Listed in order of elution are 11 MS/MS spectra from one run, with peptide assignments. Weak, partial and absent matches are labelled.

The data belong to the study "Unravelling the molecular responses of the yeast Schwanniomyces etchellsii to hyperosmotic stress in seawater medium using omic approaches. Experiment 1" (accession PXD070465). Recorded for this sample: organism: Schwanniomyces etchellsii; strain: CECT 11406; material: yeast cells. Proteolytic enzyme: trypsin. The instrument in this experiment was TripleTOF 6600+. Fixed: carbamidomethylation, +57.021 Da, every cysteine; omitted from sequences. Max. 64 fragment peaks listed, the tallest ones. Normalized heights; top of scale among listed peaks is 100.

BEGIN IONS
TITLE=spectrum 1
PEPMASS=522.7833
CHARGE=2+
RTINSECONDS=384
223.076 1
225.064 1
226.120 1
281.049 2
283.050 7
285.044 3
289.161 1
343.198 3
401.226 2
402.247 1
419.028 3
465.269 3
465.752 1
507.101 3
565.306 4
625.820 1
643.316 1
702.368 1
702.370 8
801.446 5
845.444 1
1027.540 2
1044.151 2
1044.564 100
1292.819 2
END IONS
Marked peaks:
289.161	y3
402.247	y4
565.306	y5
702.368	y6
801.446	y7
401.226	y7^2+
465.269	y8^2+
343.198	b3
643.316	b5
226.120	b2-H2O
1044.564	precursor
Assignment: DKVHYLGGR (confidence 90%)
Chemical formula: C46H73N15O13; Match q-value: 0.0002; Observed mass: 1043.552 Da

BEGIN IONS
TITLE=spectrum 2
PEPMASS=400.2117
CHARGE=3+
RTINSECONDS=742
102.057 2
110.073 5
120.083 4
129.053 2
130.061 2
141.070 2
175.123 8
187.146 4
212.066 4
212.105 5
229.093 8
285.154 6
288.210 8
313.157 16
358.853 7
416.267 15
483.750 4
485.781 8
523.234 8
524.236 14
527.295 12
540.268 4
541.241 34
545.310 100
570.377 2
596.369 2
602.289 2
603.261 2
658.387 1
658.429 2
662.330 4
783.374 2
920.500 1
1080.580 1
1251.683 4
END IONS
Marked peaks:
175.123	y1
288.210	y2
416.267	y3
545.310	y4
658.387	y5
485.781	y8^2+
229.093	b2
541.241	b5
783.374	b7
527.295	y4-H2O
212.066	b2-NH3
523.234	b5-H2O
212.105	int(NP)
102.057	immonium E
Assignment: NNPNTIEQLR (confidence 90%)
Chemical formula: C49H83N17O18; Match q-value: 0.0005; Observed mass: 1197.613 Da

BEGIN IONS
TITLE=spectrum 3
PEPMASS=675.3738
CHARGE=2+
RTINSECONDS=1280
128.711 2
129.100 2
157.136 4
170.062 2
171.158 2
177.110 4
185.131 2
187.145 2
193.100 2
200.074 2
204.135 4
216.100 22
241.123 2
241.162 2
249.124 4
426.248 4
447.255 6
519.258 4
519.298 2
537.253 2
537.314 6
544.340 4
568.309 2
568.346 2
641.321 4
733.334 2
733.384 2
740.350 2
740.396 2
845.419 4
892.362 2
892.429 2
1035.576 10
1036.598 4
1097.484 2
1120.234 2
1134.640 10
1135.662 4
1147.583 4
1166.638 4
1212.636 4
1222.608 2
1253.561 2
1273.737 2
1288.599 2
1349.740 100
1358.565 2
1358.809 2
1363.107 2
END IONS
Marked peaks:
204.135	y2
1035.576	y10
1134.640	y11
216.100	b2
519.258	b5
1349.740	precursor
Assignment: SQVGFKDLLTGGK (confidence 90%)
Chemical formula: C60H100N16O19; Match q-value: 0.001; Observed mass: 1348.733 Da

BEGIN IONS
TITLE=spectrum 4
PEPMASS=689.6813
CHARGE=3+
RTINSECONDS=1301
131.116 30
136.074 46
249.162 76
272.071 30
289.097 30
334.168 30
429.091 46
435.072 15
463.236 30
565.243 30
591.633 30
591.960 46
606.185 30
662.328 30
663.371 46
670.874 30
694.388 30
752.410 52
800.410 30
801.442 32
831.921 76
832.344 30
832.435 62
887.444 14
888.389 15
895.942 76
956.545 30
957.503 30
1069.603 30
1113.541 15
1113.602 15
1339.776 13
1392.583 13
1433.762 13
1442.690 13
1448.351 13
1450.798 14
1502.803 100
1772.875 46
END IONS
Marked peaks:
663.371	y6
1069.603	y10
1502.803	y14
831.921	y15^2+
895.942	y16^2+
565.243	b4
1772.875	y16-H2O
887.444	y16-NH3^2+
249.162	a2
289.097	int(QC)
136.074	immonium Y
Assignment: YLQCYGNVLGVHSLSQTK (confidence 90%)
Chemical formula: C91H143N25O28S; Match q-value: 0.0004; Observed mass: 2066.022 Da

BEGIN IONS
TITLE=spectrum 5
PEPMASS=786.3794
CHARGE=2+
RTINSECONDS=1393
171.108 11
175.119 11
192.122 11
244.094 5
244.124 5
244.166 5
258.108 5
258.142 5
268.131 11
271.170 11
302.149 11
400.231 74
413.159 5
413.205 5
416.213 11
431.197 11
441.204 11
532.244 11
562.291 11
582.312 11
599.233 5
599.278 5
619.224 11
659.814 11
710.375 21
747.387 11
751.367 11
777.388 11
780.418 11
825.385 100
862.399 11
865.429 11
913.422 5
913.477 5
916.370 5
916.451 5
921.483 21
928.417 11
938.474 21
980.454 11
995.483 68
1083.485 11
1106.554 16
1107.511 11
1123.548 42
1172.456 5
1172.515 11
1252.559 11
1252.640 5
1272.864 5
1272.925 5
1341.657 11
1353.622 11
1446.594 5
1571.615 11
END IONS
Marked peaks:
175.119	y1
400.231	y4
710.375	y6
825.385	y7
413.205	y7^2+
938.474	y8
995.483	y9
1123.548	y10
562.291	y10^2+
1353.622	y12
862.399	b8
1172.515	b10
302.149	b3-H2O
431.197	b4-H2O
1252.559	b11-NH3
777.388	precursor-H2O^2+
258.108	int(EQ)
Assignment: FATEQGIDFYPAGR (confidence 99%)
Chemical formula: C72H102N18O22; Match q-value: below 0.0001; Observed mass: 1570.744 Da

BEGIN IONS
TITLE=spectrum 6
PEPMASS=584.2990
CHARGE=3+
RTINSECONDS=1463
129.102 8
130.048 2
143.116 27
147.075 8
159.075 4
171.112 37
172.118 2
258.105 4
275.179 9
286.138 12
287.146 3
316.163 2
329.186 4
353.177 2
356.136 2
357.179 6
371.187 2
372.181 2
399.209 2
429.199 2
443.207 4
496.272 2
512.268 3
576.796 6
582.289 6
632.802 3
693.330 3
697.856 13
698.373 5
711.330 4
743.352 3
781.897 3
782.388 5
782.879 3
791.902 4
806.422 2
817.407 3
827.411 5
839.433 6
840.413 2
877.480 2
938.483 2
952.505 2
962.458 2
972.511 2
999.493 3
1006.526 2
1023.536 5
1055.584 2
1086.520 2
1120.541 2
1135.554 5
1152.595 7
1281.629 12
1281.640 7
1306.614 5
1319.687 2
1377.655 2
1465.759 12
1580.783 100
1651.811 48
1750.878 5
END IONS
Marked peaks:
147.075	y1
582.289	y5
711.330	y6
839.433	y7
952.505	y8
1023.536	y9
512.268	y9^2+
1152.595	y10
576.796	y10^2+
1281.629	y11
697.856	y12^2+
1465.759	y13
1580.783	y14
1651.811	y15
171.112	b2
286.138	b3
357.179	b4
130.048	y1-NH3
693.330	y6-H2O
1006.526	y9-NH3
1135.554	y10-NH3
632.802	y11-NH3^2+
781.897	y14-H2O^2+
782.388	y14-NH3^2+
817.407	y15-H2O^2+
143.116	a2
1750.878	precursor
258.105	int(ADA)
429.199	int(DAIE)
Assignment: VADAIEEALKESGYKQ (confidence 99%)
Chemical formula: C76H123N19O28; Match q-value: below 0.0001; Observed mass: 1749.875 Da

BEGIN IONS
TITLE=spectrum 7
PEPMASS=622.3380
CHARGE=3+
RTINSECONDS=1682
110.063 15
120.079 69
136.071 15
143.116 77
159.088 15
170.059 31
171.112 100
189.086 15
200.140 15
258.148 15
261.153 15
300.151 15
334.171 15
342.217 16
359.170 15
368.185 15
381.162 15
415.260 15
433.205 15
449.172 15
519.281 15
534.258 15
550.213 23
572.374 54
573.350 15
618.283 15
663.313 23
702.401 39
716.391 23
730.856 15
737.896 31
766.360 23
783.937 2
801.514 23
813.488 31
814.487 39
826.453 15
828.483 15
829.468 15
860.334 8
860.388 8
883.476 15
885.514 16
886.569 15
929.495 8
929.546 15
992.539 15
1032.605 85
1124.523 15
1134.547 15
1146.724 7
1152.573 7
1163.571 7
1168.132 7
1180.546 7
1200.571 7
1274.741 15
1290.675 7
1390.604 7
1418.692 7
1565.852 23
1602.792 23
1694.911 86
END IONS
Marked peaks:
572.374	y5
1032.605	y9
573.350	y10^2+
1274.741	y11
1565.852	y13
1694.911	y14
171.112	b2
300.151	b3
143.116	a2
534.258	int(YQEI)
550.213	int(EYQE)
120.079	immonium F
Assignment: AVEYQEIFALEPSLKK (confidence 90%)
Chemical formula: C87H137N19O26; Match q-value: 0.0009; Observed mass: 1863.992 Da

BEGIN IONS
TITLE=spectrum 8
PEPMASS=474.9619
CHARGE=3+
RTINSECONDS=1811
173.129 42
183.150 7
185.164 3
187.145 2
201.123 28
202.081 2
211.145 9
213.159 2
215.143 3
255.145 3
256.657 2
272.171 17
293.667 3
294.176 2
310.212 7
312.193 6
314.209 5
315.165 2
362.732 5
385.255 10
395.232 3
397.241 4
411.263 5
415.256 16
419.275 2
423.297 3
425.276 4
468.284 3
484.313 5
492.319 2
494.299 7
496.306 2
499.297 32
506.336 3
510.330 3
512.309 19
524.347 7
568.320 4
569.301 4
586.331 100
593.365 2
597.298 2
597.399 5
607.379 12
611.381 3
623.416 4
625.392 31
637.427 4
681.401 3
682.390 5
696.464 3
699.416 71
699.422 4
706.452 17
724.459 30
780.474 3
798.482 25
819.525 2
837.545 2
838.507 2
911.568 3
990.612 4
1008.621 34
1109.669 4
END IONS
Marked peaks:
272.171	y2
385.255	y3
499.297	y4
586.331	y5
293.667	y5^2+
699.416	y6
798.482	y7
911.568	y8
1008.621	y9
1109.669	y10
201.123	b2
314.209	b3
415.256	b4
512.309	b5
625.392	b6
724.459	b7
837.545	b8
255.145	y2-NH3
568.320	y5-H2O
569.301	y5-NH3
681.401	y6-H2O
682.390	y6-NH3
780.474	y7-H2O
990.612	y9-H2O
496.306	y9-NH3^2+
397.241	b4-H2O
494.299	b5-H2O
607.379	b6-H2O
706.452	b7-H2O
819.525	b8-H2O
173.129	a2
484.313	a5
597.399	a6
696.464	a7
183.150	int(PI-CO)
185.164	int(VL-CO)
202.081	int(SN)
211.145	int(PI)
213.159	int(VL)
310.212	int(PIV)
312.193	int(LTP)
315.165	int(LSN)
411.263	int(VLTP)
423.297	int(PIVL)
425.276	int(LTPI)
510.330	int(PIVLS)
Assignment: TVLTPIVLSNLPR (confidence 99%)
Chemical formula: C65H115N17O18; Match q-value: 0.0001; Observed mass: 1421.864 Da

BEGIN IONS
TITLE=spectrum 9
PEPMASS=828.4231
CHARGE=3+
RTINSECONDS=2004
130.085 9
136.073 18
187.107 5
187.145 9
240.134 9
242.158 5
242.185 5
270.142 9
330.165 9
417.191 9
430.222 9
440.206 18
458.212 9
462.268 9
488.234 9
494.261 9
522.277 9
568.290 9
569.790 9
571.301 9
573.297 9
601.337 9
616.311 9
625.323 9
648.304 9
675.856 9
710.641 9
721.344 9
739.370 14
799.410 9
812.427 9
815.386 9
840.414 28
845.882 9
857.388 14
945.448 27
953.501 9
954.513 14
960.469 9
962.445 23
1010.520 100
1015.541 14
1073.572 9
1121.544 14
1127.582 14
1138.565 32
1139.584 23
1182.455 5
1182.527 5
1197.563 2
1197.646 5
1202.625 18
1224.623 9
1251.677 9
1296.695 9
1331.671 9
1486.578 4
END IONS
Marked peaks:
625.323	y5
739.370	y6
840.414	y7
953.501	y8
1010.520	y9
1138.565	y10
569.790	y10^2+
1251.677	y11
571.301	b6
945.448	b10
130.085	y1-NH3
721.344	y6-H2O
1121.544	y10-NH3
440.206	b5-H2O
330.165	int(SIE)
136.073	immonium Y
Assignment: AGSIEISDTALSSLQGLTNYDTVK (confidence 90%)
Chemical formula: C106H175N27O41; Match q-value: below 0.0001; Observed mass: 2482.247 Da

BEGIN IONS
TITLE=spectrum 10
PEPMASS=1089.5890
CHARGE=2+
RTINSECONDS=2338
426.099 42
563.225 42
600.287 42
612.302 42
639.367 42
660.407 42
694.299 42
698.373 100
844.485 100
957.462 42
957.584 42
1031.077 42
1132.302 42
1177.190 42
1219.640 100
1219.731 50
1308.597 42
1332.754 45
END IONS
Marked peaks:
844.485	y8
1219.640	y11
1332.754	y12
Assignment: ALLVDYNGLDFLPSEASILK (confidence 60%)
Observed mass: 2177.163 Da

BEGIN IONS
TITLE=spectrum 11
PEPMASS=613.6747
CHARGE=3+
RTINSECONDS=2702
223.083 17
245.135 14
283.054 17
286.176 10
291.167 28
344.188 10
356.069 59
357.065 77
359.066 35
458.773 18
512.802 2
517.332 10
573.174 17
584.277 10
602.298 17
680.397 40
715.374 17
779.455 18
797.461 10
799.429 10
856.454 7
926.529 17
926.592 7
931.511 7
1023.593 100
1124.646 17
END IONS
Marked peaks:
291.167	y3
517.332	y5
680.397	y6
779.455	y7
926.529	y8
1023.593	y9
1124.646	y10
602.298	b7
715.374	b8
584.277	b7-H2O
286.176	int(TAL)
Assignment: AGVMATALTPFVYLLSGK (confidence 90%)
Chemical formula: C86H139N19O23S; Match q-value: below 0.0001; Observed mass: 1838.002 Da